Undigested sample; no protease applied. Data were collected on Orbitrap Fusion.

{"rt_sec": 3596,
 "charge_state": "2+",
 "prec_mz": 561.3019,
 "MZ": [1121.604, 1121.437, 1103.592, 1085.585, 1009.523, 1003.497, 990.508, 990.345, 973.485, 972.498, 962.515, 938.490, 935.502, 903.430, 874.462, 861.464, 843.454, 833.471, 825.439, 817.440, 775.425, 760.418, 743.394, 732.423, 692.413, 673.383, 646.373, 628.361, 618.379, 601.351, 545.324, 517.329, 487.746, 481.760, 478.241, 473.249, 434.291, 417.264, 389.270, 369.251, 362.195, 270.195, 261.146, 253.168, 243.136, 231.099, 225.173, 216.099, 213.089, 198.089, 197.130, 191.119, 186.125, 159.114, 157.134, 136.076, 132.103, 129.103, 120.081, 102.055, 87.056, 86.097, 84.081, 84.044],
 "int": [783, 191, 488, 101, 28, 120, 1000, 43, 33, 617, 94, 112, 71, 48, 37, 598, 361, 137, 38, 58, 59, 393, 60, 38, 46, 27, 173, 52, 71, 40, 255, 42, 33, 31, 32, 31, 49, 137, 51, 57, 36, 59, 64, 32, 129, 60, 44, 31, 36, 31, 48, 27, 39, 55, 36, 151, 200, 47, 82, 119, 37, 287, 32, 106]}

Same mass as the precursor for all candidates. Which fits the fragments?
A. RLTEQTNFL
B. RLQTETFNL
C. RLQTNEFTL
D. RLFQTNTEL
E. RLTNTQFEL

Answer: D

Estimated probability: 99%
Explained peaks: b8 = 990.508; p = 1121.604; b8-H2O = 972.498; b7 = 861.464; b6 = 760.418; b7-H2O = 843.454; L/I immonium = 86.097; b4 = 545.324; y1 = 132.103; b5 = 646.373; a7 = 833.471; b3 = 417.264; y2-H2O = 243.136; E immonium = 102.055; E-H2O immonium = 84.044; a8 = 962.515; F immonium = 120.081; a5 = 618.379; y2 = 261.146; b6-NH3 = 743.394; int. TE = 231.099; b2 = 270.195; b5-H2O = 628.361; a3 = 389.270; a4 = 517.329; a6 = 732.423; N immonium = 87.056; y3 = 362.195; int. TE-H2O = 213.089; b8-NH3 = 973.485; b2-NH3 = 253.168; int. TN = 216.099; int. TN-H2O = 198.089